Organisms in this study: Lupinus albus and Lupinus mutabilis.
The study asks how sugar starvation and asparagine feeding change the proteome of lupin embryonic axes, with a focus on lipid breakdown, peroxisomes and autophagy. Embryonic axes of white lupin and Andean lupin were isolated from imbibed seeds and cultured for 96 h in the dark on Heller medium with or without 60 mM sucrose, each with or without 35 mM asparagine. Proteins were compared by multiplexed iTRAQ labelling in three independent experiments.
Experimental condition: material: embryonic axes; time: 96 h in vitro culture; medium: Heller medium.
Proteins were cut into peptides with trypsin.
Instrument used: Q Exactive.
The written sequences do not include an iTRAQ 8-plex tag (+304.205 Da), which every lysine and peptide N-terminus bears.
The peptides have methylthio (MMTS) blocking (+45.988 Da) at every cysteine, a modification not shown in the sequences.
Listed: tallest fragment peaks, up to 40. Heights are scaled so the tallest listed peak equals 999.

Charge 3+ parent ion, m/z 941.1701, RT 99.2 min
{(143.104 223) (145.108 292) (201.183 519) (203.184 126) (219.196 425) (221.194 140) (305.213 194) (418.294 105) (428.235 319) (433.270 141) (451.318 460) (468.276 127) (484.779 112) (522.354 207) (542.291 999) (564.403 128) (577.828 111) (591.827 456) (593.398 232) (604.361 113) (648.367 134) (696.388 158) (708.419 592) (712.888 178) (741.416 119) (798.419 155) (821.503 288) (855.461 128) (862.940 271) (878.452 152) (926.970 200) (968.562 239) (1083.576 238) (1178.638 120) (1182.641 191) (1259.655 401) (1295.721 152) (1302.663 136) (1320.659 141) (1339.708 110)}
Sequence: LGEHNIDVLEGNEQFIN(+0.98)AAK isolated at M+1 (prob. 90%)
PTMs: deamidation on N17
Chemical formula: C110[13C]14H198N32[15N]2O40
Order taken from the database: G2-E3
Peak annotations: 305.213 [tag ion], 418.294 [b1], 428.235 [b5²⁺], 451.318 [y1], 484.779 [b6²⁺], 522.354 [y2], 542.291 [b7²⁺], 591.827 [b8²⁺], 593.398 [y3], 604.361 [b3], 648.367 [b9²⁺], 708.419 [y4], 712.888 [b10²⁺], 741.416 [b4], 798.419 [b12²⁺], 821.503 [y5], 855.461 [b5], 862.940 [b13²⁺], 926.970 [b14²⁺], 1083.576 [b7], 1182.641 [b8], 1295.721 [b9], 1339.708 [y9]